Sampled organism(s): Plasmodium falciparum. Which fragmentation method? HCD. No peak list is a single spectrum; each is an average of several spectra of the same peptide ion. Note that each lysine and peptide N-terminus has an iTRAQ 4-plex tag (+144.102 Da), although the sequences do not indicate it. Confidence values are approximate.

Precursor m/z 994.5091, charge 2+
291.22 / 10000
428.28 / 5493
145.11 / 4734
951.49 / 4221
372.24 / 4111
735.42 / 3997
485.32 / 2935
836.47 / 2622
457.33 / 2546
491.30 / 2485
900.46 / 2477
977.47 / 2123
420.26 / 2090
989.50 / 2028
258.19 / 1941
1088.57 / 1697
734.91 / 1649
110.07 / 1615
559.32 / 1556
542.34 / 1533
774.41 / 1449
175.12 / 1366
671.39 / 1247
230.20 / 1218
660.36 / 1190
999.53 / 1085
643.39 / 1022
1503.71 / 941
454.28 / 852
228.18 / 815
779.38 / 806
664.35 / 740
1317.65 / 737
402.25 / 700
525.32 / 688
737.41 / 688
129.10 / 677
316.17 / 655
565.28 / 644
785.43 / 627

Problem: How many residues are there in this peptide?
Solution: A total of 15 residues.

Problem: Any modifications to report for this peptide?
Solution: No, none.

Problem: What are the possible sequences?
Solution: INLGENDVSQNTMHK (confidence 99%)

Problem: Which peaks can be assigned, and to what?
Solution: y1 = 291.22 | y2 = 428.28 | cleaved tag = 145.11 | b2 = 372.24 | b3 = 485.32 | a3 = 457.33 | b7 = 900.46 | y7 = 989.50 | b1 = 258.19 | y8 = 1088.57 | immonium H = 110.07 | y3 = 559.32 | b4 = 542.34 | y5 = 774.41 | b5 = 671.39 | a1 = 230.20 | y4 = 660.36 | b8 = 999.53 | a5 = 643.39 | y12 = 1503.71 | b4-NH3 = 525.32 | b6 = 785.43

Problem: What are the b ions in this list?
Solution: b1, b2, b3, b4, b5, b6, b7 and b8.